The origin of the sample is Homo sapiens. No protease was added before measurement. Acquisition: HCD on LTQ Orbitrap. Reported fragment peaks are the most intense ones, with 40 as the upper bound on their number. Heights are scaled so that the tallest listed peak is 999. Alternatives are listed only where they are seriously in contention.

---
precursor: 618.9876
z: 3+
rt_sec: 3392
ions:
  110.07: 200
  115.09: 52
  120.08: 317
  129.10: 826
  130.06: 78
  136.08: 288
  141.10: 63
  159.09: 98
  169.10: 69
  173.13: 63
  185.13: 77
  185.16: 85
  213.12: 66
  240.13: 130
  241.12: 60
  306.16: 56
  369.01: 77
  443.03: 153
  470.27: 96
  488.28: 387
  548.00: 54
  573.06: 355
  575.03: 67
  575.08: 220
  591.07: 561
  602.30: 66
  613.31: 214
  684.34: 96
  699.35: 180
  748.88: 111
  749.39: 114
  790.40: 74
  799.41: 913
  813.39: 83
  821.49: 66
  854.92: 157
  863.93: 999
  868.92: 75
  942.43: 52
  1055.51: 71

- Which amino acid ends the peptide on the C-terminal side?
  Serine (S)

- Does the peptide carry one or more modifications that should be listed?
  The answer is no.

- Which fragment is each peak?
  [(120.08, "imm. F"), (159.09, "imm. W"), (240.13, "b2-H2O"), (241.12, "b2-NH3"), (613.31, "precursor-NH3+++"), (684.34, "y6"), (699.35, "y11++"), (748.88, "y12++"), (749.39, "y12++ iso1"), (790.40, "y13-H2O++"), (799.41, "y13++"), (813.39, "y7"), (854.92, "y14-H2O++"), (863.93, "y14++"), (942.43, "y8"), (1055.51, "y9")]

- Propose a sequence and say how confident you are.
  KETVWRLEEFGRFAS
Estimated probability: 99%

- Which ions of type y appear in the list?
  y6, y7, y8, y9, y11, y12, y13 and y14.